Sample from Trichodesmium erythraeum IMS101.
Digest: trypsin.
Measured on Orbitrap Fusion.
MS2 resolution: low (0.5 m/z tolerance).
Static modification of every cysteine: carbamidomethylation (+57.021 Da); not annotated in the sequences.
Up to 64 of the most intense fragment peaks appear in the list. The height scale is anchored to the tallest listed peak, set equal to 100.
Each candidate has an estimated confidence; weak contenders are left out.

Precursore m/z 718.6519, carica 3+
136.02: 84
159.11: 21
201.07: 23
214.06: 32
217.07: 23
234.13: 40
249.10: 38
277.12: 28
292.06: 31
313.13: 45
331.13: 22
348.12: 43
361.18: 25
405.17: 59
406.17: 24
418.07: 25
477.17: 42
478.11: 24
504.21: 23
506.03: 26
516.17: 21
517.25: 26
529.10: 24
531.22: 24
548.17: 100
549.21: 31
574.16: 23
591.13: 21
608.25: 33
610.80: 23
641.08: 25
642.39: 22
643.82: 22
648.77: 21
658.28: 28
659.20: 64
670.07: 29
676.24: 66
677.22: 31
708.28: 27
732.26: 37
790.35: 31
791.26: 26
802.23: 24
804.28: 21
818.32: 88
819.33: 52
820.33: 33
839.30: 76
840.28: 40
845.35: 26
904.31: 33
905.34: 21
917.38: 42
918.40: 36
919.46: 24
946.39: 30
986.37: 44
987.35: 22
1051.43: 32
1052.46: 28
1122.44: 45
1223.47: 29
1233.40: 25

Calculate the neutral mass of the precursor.
By the relation M = (m/z − 1.00728) × 3, M is 2152.934 Da.

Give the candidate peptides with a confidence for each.
LYQVSSNESCFYQAENSK
Estimated confidence: 99%
Could also be: n/a

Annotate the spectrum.
548.17 [y5], 136.02 [immonium Y], 839.30 [y7], 676.24 [y6], 405.17 [b3], 986.37 [y8], 348.12 [y3], 477.17 [y4], 234.13 [y2], 840.28 [y7 isotope], 249.10 [a2], 904.31 [b15++ or b8-NH3], 677.22 [y6 isotope], 549.21 [y5 isotope], 277.12 [b2], 658.28 [b11++ or y6-H2O], 1233.40 [y10], 531.22 [y5-NH3], 574.16 [y9++ or b5-NH3], 217.07 [y2-NH3], 504.21 [b4], 987.35 [y8 isotope], 331.13 [y3-NH3], 591.13 [b5], 804.28 [b13++]

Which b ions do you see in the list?
b2, b3, b4, b5 and b13.